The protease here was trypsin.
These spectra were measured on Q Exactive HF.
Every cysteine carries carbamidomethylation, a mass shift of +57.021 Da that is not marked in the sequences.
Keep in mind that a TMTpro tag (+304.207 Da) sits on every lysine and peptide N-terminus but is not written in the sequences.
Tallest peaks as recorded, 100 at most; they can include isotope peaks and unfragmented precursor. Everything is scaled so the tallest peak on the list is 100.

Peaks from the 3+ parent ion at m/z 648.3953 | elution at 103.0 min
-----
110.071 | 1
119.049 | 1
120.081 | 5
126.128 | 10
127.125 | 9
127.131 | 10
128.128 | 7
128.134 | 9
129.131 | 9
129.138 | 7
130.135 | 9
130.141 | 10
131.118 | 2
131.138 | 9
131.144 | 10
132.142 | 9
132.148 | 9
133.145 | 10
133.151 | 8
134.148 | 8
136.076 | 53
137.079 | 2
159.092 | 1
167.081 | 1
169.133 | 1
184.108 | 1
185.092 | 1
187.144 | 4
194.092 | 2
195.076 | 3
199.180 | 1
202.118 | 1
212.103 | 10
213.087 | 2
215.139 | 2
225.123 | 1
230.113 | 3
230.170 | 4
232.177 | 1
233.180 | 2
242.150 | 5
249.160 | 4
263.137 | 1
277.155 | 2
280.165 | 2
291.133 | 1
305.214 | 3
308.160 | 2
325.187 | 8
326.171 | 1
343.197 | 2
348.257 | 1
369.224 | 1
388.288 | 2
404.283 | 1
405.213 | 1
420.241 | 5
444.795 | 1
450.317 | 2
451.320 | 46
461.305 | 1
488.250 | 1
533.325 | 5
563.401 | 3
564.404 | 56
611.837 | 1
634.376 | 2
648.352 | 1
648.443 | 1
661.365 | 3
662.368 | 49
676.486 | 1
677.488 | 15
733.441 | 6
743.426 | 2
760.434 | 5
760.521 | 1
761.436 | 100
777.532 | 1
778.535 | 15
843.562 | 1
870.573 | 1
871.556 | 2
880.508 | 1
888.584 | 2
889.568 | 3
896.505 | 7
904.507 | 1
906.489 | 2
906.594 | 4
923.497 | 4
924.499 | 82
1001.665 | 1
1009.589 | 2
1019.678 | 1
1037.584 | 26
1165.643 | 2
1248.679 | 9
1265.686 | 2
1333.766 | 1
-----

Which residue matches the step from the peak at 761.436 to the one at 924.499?
Between the peaks lies a gap of 163.063, matching tyrosine (Y), for which the residue mass is 163.063.

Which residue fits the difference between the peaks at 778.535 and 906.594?
The distance between the peaks is 128.059, which fits the residue mass of glutamine (Q), 128.059.

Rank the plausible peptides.
DLEVYLQTLLK
Est. probability: 99%

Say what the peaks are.
y1 +K: 451.32
y2 +L: 564.40
y3 +L: 677.49
y4 +T: 778.54
y5 +Q: 906.59
y6 +L: 1019.68
b1 +D: 420.24
b2 +L: 533.33
b3 +E: 662.37
b4 +V: 761.44
b5 +Y: 924.50
b6 +L: 1037.58
b7 +Q: 1165.64
y4-18: 760.52
y5-18: 888.58
y5-17: 889.57
y5-18^2: 444.80
y6-18: 1001.67
b4-18: 743.43
b5-18: 906.49
b8-18: 1248.68
a3: 634.38
a4: 733.44
a5: 896.51
a6: 1009.59
int. TL-28: 187.14
int. QT-28: 202.12
int. QT-18: 212.10
int. TL: 215.14
int. QT: 230.11
int. LQ: 242.15
int. YL-28: 249.16
int. VY: 263.14
int. YL: 277.16
int. LQT-18: 325.19
int. LQT: 343.20
int. YLQ: 405.21
immonium Y: 136.08
intact tag: 305.21
reporter ion: 126.13
reporter ion: 127.13
reporter ion: 127.13
reporter ion: 128.13
reporter ion: 128.13
reporter ion: 129.13
reporter ion: 129.14
reporter ion: 130.14
reporter ion: 130.14
reporter ion: 131.14
reporter ion: 131.14
reporter ion: 132.14
reporter ion: 132.15
reporter ion: 133.15
reporter ion: 133.15
reporter ion: 134.15
immonium Y iso1: 137.08